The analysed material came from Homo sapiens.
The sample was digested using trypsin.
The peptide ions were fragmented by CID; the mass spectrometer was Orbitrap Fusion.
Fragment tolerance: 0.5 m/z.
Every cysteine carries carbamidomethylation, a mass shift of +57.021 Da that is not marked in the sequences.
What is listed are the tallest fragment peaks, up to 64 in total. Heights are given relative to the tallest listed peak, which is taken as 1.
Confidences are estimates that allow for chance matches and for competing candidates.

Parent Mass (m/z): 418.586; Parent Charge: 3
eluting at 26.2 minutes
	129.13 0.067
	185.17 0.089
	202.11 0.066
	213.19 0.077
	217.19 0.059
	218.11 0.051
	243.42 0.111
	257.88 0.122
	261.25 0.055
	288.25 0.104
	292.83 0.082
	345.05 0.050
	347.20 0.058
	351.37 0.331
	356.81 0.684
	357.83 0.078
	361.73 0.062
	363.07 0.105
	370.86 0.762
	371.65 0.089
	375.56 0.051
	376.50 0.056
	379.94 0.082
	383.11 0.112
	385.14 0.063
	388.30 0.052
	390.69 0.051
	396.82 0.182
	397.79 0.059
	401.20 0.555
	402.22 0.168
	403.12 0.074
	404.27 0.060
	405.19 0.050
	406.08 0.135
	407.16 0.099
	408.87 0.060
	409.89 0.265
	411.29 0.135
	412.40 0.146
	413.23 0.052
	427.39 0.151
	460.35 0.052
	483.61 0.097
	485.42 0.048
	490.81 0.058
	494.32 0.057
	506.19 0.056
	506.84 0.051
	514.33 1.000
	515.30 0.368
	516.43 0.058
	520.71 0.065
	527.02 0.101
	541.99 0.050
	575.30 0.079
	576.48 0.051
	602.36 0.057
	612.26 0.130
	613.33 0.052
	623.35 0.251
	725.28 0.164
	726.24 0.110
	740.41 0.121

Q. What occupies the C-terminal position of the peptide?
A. Arginine, i.e. R.

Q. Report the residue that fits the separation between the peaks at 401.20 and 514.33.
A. With a residue mass of 113.08, leucine or isoleucine (L/I) matches the gap of 113.13.

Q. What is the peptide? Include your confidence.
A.
* KPGSCPIILIR (0.95)

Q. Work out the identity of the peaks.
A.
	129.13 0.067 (?)
	185.17 0.089 (?)
	202.11 0.066 (?)
	213.19 0.077 (?)
	217.19 0.059 (?)
	218.11 0.051 (?)
	243.42 0.111 (?)
	257.88 0.122 (y4^2+)
	261.25 0.055 (?)
	288.25 0.104 (y2)
	292.83 0.082 (?)
	345.05 0.050 (?)
	347.20 0.058 (?)
	351.37 0.331 (?)
	356.81 0.684 (?)
	357.83 0.078 (?)
	361.73 0.062 (?)
	363.07 0.105 (y6^2+)
	370.86 0.762 (b7^2+)
	371.65 0.089 (?)
	375.56 0.051 (?)
	376.50 0.056 (?)
	379.94 0.082 (?)
	383.11 0.112 (?)
	385.14 0.063 (?)
	388.30 0.052 (?)
	390.69 0.051 (?)
	396.82 0.182 (?)
	397.79 0.059 (?)
	401.20 0.555 (y3)
	402.22 0.168 (y3 M+1)
	403.12 0.074 (?)
	404.27 0.060 (?)
	405.19 0.050 (?)
	406.08 0.135 (?)
	407.16 0.099 (?)
	408.87 0.060 (?)
	409.89 0.265 (?)
	411.29 0.135 (?)
	412.40 0.146 (?)
	413.23 0.052 (?)
	427.39 0.151 (b8^2+)
	460.35 0.052 (?)
	483.61 0.097 (?)
	485.42 0.048 (?)
	490.81 0.058 (?)
	494.32 0.057 (?)
	506.19 0.056 (?)
	506.84 0.051 (?)
	514.33 1.000 (y4)
	515.30 0.368 (y4 M+1)
	516.43 0.058 (?)
	520.71 0.065 (?)
	527.02 0.101 (?)
	541.99 0.050 (?)
	575.30 0.079 (?)
	576.48 0.051 (?)
	602.36 0.057 (?)
	612.26 0.130 (?)
	613.33 0.052 (?)
	623.35 0.251 (?)
	725.28 0.164 (?)
	726.24 0.110 (?)
	740.41 0.121 (b7)

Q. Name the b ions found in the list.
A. b7 and b8.

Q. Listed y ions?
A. y2, y3, y4 and y6.